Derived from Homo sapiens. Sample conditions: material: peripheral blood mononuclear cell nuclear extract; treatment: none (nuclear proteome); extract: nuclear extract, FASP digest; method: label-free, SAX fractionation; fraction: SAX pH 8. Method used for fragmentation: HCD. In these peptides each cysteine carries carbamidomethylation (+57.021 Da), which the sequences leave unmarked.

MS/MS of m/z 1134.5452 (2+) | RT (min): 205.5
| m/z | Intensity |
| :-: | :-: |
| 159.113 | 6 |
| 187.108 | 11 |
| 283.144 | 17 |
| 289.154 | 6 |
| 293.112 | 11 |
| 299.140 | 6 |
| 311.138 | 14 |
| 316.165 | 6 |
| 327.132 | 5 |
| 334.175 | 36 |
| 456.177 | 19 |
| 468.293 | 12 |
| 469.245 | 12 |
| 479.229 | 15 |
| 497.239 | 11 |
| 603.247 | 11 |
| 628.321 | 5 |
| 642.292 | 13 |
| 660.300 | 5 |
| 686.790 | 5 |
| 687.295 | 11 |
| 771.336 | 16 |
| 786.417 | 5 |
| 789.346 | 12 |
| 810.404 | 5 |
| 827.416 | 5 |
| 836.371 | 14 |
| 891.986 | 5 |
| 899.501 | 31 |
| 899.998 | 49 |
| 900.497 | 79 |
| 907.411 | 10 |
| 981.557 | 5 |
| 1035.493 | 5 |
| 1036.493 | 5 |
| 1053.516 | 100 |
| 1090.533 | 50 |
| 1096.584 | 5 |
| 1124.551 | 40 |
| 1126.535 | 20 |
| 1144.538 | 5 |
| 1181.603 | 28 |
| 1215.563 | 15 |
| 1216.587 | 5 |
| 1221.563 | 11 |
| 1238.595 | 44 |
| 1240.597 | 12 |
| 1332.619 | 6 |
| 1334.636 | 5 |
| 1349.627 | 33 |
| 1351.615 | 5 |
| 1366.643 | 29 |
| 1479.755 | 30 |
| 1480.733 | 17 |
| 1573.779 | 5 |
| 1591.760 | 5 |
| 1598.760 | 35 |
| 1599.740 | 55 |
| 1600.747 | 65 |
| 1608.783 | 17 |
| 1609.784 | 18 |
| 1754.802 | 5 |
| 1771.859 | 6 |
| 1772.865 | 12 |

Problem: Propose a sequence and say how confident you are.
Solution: SVFYYEIQNAPEQACHLAK
Posterior probability: 99%

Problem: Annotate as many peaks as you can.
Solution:
1053.516,y9
1238.595,y11
1124.551,y10
334.175,b3
1349.627,y12-17
1479.755,y13
1366.643,y12
1126.535,b9-18
456.177,int(YYE)
1609.784,y14 13C
1608.783,y14
283.144,int(FY-28)
771.336,b6-18
1215.563,b10
479.229,b4-18
311.138,int(FY)
642.292,b5-18
469.245,a4
1772.865,y15 13C
789.346,b6
468.293,y4
187.108,b2
293.112,int(YE)
497.239,b4
603.247,int(FYYE)
1221.563,y11-17
1771.859,y15
316.165,b3-18
159.113,a2
299.140,int(YY-28)
810.404,y7-17
1591.760,y14-17
628.321,y5
1036.493,y9-17
327.132,int(YY)
660.300,b5
1144.538,b9
827.416,y7
1035.493,y9-18
1754.802,y15-17

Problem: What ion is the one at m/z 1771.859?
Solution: The ion y15 accounts for m/z 1771.859: the last 15 residues (YEIQNAPEQACHLAK), charge 1+.

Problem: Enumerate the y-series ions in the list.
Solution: y4, y5, y7, y9, y10, y11, y12, y13, y14 and y15.